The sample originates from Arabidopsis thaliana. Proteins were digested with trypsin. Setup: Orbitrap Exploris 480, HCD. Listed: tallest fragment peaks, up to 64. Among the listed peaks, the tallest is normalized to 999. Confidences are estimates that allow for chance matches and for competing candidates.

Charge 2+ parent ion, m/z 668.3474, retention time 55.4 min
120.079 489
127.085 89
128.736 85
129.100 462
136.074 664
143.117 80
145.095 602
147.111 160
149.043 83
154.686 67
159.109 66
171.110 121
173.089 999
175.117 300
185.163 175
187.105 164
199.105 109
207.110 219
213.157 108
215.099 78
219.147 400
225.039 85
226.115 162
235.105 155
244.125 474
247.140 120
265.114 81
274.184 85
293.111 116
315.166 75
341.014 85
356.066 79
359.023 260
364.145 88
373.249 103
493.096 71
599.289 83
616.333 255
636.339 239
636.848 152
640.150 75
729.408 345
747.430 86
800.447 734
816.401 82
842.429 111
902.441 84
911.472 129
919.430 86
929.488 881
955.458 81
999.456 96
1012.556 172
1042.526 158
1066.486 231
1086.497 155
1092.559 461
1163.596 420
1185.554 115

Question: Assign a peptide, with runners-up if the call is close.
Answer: TAAYEALNEVVR
Estimated confidence: confident

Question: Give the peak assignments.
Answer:
m/z 136.074: Imm-Y
m/z 145.095: a2
m/z 173.089: b2
m/z 175.117: y1
m/z 207.110: internal AY-CO
m/z 226.115: b3-H2O
m/z 235.105: internal AY
m/z 244.125: b3
m/z 265.114: internal YE-CO
m/z 274.184: y2
m/z 293.111: internal YE
m/z 364.145: internal AYE
m/z 373.249: y3
m/z 616.333: y5
m/z 729.408: y6
m/z 800.447: y7
m/z 911.472: y8-H2O
m/z 929.488: y8
m/z 1092.559: y9
m/z 1163.596: y10

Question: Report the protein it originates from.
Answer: Importin subunit beta-1 (KPNB1, Q9FJD4), residues 524 to 535.

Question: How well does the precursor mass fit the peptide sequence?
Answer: The expected m/z is 668.3488, making the error -2.1 ppm.

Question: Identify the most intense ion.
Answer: Peak m/z 173.089 -> b2: the first 2 residues (TA), charge 1+.